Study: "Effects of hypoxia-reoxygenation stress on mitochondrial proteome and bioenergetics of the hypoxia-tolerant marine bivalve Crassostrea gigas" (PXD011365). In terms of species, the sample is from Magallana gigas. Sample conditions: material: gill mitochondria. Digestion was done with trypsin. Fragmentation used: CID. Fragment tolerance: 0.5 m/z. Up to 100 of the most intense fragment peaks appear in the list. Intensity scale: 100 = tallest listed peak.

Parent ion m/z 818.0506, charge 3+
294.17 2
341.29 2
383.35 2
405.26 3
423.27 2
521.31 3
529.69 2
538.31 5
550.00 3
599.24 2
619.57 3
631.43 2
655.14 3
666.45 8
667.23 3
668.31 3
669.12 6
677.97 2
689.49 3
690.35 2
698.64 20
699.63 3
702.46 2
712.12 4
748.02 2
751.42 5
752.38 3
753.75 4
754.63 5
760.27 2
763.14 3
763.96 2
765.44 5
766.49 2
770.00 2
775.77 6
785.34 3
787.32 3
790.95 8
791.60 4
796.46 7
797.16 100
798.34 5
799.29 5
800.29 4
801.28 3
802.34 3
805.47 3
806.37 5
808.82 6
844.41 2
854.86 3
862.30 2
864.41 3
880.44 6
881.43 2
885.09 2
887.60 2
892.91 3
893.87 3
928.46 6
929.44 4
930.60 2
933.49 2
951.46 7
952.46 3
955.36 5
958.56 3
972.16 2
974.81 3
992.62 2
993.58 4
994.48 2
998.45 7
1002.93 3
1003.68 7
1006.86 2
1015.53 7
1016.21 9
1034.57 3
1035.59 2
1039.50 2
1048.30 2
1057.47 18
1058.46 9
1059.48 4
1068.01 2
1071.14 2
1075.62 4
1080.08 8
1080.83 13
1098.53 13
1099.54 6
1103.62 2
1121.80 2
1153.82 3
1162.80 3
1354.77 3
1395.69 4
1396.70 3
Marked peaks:
294.17 y(2)
405.26 y(3)-H2O
538.31 y(4)
666.45 y(5)
698.64 y(12)^2+
751.42 b(13)^2+
765.44 y(6)
766.49 y(6) iso1
880.44 y(7)
881.43 y(7) iso1
928.46 b(8)
929.44 b(8) iso1
951.46 y(8)
952.46 y(8) iso1
1015.53 b(18)^2+
1039.50 b(9)-H2O
1057.47 b(9)
1058.46 b(9) iso1
1080.08 b(19)^2+
1098.53 y(9)
1099.54 y(9) iso1
1354.77 b(12)
1395.69 y(12)
1396.70 y(12) iso1
Proposed peptide: M[+15.9949]GDKGYFIEPTVFADVKDEM[+15.9949]K
Estimated probability: 0.99
Modifications: oxidation on M1 and oxidation on M20
Precursor error: -1.6 ppm
Intensity explained: 30%
Backbone bonds with an ion: 10 of 20
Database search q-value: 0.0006
Measured neutral mass: 2451.130 Da
Order not fixed by the main ion series: M1-I8, P10-V12, M20-K21